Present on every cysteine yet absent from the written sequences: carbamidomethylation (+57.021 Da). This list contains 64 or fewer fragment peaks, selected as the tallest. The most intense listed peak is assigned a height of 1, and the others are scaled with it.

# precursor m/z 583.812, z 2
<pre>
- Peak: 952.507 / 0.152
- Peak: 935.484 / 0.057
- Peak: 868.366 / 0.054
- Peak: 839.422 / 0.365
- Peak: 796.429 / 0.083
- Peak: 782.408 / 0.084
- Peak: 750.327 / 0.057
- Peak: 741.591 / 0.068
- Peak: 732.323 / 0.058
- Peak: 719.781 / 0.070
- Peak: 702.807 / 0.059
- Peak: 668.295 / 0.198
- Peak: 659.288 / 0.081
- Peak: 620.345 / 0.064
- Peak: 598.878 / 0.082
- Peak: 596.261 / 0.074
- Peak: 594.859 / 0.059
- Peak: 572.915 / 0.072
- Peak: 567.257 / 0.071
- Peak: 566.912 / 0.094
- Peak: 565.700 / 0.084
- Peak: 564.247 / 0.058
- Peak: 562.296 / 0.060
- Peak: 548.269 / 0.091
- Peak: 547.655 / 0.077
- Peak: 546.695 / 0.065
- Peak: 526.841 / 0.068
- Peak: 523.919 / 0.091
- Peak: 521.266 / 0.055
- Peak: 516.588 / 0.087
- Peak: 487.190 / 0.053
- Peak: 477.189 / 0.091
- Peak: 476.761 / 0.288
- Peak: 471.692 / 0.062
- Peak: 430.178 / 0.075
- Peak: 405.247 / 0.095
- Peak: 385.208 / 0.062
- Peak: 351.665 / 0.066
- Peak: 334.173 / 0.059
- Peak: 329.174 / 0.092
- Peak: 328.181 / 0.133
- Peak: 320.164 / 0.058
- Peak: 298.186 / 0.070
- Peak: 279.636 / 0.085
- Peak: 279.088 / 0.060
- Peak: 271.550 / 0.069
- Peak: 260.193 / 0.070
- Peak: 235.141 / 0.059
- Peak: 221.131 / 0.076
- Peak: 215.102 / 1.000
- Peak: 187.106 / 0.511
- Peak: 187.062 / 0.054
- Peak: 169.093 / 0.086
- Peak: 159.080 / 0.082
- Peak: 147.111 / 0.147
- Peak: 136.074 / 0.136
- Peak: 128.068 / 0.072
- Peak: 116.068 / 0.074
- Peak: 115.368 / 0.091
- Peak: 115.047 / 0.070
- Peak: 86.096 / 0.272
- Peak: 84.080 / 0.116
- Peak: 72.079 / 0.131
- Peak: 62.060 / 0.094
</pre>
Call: DVLGYVDSK[Carbamyl]K (very likely, 85%); DVLGYVDSKK[Carbamyl] (long shot, 5%)
Calculated mass: 1165.5979 Da; Matched intensity: 51%; Cleavages seen: 6 of 9; From protein: Small ribosomal subunit protein eS4 (rps4E, I3R7P7); Taxon: Haloferax mediterranei; Measured neutral mass: 1165.609 Da; Order not shown by the fragments: D1-V2, V6-D7, S8-K9
Peaks accounted for for the leading candidate: 72.079 is imm V | 84.080 is imm K-NH3 | 86.096 is imm L/I | 136.074 is imm Y | 147.111 is y(1) | 187.106 is a(2) | 215.102 is b(2) | 328.181 is b(3) | 334.173 is LGY internal | 385.208 is b(4) | 405.247 is y(3) | 476.761 is y(8)(2+) | 548.269 is b(5) | 782.408 is y(6) | 839.422 is y(7) | 935.484 is y(8)-NH3 | 952.507 is y(8)

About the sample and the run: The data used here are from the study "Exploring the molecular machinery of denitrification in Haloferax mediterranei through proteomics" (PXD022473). Sample species: Haloferax mediterranei ATCC 33500. Recorded for this sample: strain: R-4 (ATCC 33500); material: membrane fraction (detergent micelles); genotype: wild type; treatment: anaerobic with 50 mM nitrate (denitrifying); time: 6 days anaerobic incubation; medium: 20% salt water with 0.5% yeast extract; extract: Triton X-100 solubilised membrane proteins; method: reversed-phase peptide LC, positive ESI QTOF, Auto MS/MS. The protease here was trypsin. Fragmentation mode: CID.